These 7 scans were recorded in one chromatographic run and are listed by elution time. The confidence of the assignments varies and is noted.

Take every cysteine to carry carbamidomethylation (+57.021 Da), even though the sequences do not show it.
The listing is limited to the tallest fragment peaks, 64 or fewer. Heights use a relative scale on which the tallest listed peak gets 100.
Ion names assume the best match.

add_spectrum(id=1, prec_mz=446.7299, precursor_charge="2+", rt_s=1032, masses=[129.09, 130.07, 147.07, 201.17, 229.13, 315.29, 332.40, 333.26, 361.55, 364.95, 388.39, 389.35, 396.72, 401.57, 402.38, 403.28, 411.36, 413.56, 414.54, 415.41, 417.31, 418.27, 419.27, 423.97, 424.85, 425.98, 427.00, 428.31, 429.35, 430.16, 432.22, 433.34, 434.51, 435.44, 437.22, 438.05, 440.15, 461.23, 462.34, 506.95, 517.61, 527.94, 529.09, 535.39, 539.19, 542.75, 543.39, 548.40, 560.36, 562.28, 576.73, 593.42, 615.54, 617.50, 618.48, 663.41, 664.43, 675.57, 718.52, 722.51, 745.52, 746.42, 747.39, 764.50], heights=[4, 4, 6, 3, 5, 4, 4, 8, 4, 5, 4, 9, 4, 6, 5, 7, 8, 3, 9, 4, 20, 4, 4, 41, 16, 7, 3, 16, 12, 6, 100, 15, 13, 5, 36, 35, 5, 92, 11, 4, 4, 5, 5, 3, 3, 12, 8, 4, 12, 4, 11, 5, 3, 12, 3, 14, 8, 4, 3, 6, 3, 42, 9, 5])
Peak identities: {"333.26": "y3 +GEK", "432.22": "y4 +V", "461.23": "b3 +(+26.02)-RYD", "560.36": "b4 +V", "617.50": "b5 +G", "746.42": "b6 +E", "315.29": "y3-H2O", "543.39": "b4-NH3", "462.34": "b3 M+1", "618.48": "b5 M+1", "747.39": "b6 M+1"}
Rank 1: (+26.02)-RYDVGEK
Match confidence: 75%
Runners-up: nothing close

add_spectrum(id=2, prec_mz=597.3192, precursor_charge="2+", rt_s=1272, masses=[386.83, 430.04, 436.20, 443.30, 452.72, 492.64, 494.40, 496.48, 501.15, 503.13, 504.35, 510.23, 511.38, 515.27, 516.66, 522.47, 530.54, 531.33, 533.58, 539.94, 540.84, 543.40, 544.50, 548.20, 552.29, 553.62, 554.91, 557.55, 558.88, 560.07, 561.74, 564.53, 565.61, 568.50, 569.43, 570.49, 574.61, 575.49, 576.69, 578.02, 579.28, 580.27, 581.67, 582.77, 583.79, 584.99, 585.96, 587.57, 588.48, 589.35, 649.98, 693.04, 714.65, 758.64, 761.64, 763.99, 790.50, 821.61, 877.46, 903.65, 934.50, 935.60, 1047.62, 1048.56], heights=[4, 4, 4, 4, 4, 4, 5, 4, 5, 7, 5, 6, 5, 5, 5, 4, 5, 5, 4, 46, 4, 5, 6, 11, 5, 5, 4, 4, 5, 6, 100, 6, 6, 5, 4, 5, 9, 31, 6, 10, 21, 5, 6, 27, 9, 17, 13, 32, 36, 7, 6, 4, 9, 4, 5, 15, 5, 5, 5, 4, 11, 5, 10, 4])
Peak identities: {"539.94": "y10++", "877.46": "b8", "934.50": "b9 +G", "1047.62": "b10 +I", "790.50": "y7-H2O", "588.48": "parent-H2O++", "935.60": "b9 M+1", "1048.56": "b10 M+1"}
Rank 1: DGRGNYTLGIK
Match confidence: 99%
Runners-up: nothing close
Molecular formula: C51H84N16O17

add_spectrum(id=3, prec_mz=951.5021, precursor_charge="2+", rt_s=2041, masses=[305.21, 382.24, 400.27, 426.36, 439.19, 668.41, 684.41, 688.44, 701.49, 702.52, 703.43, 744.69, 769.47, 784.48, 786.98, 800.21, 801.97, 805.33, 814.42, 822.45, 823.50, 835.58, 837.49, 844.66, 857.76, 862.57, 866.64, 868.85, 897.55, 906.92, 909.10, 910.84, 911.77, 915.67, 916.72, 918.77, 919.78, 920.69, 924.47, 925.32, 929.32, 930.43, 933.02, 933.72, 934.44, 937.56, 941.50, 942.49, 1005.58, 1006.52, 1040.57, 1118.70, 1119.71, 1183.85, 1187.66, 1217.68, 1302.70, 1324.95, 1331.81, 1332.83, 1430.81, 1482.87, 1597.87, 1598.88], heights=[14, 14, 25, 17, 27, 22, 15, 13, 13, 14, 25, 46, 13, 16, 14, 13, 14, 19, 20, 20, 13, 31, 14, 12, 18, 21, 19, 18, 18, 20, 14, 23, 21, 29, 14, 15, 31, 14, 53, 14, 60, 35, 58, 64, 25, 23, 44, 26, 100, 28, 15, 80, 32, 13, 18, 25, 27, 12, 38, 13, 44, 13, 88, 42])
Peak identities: no ion series assigned
Rank 1: unidentified

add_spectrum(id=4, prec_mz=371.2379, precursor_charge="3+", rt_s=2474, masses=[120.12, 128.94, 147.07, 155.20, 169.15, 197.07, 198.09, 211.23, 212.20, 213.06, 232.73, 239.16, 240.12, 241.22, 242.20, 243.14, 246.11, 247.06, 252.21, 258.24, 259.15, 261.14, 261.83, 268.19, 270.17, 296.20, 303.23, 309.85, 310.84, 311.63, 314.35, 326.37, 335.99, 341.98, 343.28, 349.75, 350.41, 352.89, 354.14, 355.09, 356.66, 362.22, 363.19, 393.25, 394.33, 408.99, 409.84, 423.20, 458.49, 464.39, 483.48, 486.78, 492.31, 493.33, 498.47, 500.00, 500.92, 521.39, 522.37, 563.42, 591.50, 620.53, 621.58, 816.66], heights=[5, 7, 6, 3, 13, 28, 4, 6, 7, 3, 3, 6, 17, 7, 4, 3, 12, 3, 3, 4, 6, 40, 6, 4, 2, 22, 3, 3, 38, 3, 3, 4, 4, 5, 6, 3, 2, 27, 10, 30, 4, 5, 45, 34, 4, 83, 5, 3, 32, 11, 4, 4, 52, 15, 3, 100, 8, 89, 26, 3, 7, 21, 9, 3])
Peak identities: {"147.07": "y1 +K", "303.23": "y2 +R", "521.39": "y4 +FA", "261.14": "y4++", "620.53": "y5 +V", "310.84": "y5++", "816.66": "y7 +PV", "408.99": "y7++", "458.49": "y8++ +V", "486.78": "y9++ +G", "197.07": "b2 +(+26.02)-LG", "296.20": "b3 +V", "393.25": "b4 +P", "492.31": "b5 +V", "591.50": "b6 +V", "483.48": "b9++ +FAR", "169.15": "a2", "268.19": "a3", "120.12": "F immonium", "394.33": "b4 M+1", "493.33": "b5 M+1", "522.37": "y4 M+1", "621.58": "y5 M+1"}
Rank 1: (+26.02)-LGVPVVFARK
Match confidence: 90%
Runners-up: nothing close

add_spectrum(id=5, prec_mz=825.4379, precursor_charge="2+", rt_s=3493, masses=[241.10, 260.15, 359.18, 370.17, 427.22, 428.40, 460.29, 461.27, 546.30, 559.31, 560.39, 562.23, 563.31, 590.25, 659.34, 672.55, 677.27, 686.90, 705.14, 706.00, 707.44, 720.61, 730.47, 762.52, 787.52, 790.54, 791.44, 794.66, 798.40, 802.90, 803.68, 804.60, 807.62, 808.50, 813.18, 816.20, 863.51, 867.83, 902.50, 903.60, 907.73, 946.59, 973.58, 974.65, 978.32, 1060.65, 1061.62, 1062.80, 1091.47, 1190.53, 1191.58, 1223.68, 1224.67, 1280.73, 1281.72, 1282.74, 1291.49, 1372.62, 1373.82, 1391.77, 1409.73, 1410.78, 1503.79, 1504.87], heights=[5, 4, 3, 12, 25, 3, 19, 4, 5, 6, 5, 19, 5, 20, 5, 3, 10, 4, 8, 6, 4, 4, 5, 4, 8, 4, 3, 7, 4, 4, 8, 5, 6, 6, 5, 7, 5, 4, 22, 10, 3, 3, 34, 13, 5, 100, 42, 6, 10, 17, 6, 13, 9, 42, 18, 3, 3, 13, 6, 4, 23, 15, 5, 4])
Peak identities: {"260.15": "y2 +LK", "359.18": "y3 +V", "460.29": "y4 +T", "559.31": "y5 +V", "672.55": "y6 +L", "787.52": "y7 +D", "902.50": "y8 +D", "973.58": "y9 +A", "1060.65": "y10 +S", "1223.68": "y11 +Y", "1280.73": "y12 +G", "1409.73": "y13 +E", "241.10": "b2 +(+26.02)-TL", "370.17": "b3 +E", "427.22": "b4 +G", "590.25": "b5 +Y", "677.27": "b6 +S", "863.51": "b8 +AD", "978.32": "b9 +D", "1091.47": "b10 +L", "1190.53": "b11 +V", "1291.49": "b12 +T", "1503.79": "b14 +VL", "1391.77": "y13-H2O", "659.34": "b6-H2O", "730.47": "b7-H2O", "1372.62": "b13-H2O", "562.23": "a5", "428.40": "b4 M+1", "461.27": "y4 M+1", "903.60": "y8 M+1", "974.65": "y9 M+1", "1061.62": "y10 M+1", "1191.58": "b11 M+1", "1224.67": "y11 M+1", "1281.72": "y12 M+1", "1373.82": "b13-H2O M+1", "1410.78": "y13 M+1"}
Rank 1: (+26.02)-TLEGYSADDLVTVLK
Match confidence: 80%
Runners-up: nothing close

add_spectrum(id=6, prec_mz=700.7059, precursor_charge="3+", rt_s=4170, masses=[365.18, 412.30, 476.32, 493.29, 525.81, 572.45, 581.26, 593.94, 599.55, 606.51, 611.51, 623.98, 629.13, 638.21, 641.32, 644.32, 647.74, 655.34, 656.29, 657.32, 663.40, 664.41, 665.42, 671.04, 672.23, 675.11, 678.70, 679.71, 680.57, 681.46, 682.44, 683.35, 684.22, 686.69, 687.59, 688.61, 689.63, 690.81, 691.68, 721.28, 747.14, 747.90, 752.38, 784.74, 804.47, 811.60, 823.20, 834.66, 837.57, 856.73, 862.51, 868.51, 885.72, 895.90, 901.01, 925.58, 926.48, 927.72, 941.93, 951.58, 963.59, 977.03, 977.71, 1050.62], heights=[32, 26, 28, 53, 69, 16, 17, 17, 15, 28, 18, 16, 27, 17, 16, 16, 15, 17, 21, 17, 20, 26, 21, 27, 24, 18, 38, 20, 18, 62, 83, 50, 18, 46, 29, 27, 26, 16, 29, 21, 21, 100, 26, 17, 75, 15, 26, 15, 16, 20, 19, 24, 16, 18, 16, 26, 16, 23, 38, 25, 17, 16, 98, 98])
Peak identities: {"365.18": "y3 +FAK", "493.29": "y4 +Q", "606.51": "y5 +L", "834.66": "y7 +EV", "963.59": "y8 +E", "675.11": "y12++", "681.46": "b6", "752.38": "b7 +A", "951.58": "b9 +AQ", "747.90": "b14++", "804.47": "b15++ +L", "868.51": "b16++ +Q", "941.93": "b17++ +F", "977.71": "b18++ +A", "663.40": "b6-H2O", "664.41": "b6-NH3", "476.32": "b9++ or y4-NH3", "525.81": "y9++ or b10++", "1050.62": "y9 or b10"}
Rank 1: (+26.02)-EAQLNVAAQVSEEVLQFAK
Match confidence: 65%
Runners-up: nothing close

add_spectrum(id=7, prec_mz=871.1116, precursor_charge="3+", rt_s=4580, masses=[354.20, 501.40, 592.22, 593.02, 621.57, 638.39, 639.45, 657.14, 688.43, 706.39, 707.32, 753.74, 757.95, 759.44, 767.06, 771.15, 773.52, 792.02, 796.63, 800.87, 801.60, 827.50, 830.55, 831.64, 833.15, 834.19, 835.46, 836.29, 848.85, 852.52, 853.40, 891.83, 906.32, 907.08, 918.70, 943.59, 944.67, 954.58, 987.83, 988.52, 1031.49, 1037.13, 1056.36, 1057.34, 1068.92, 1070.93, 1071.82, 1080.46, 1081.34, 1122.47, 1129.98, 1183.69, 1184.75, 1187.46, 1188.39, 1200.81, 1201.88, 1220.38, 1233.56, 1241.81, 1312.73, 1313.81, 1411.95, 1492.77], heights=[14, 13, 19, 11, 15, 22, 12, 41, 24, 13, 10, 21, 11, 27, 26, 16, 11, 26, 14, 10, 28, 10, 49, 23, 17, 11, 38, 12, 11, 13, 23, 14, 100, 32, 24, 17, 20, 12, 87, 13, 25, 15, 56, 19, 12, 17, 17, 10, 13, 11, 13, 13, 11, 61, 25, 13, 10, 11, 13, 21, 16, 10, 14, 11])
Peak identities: {"688.43": "y6", "759.44": "y7 +A", "830.55": "y8 +A", "943.59": "y9 +L", "1200.81": "y11 +EQ", "906.32": "y17++", "987.83": "y18++ +Y", "1056.36": "y19++ +H", "1187.46": "y21++ +DF", "354.20": "b3 +(+26.02)-IVD", "501.40": "b4 +F", "638.39": "b5 +H", "1312.73": "b11", "657.14": "b11++", "771.15": "b13++ +VE", "891.83": "b15++ +QL", "1080.46": "b19++", "1183.69": "b10 or y11-NH3", "831.64": "y8 M+1", "1201.88": "y11 M+1", "1313.81": "b11 M+1"}
Rank 1: (+26.02)-IVDFHYPGLDEVEQLAAHVTGFK
Match confidence: 85%
Runners-up: nothing close

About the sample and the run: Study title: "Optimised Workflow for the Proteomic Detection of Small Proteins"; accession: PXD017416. This one is from Bacillus subtilis subsp. subtilis str. 168. Peptides were produced with trypsin as the protease. Fragmentation by CID. Expect fragment mass errors of up to 0.5 m/z.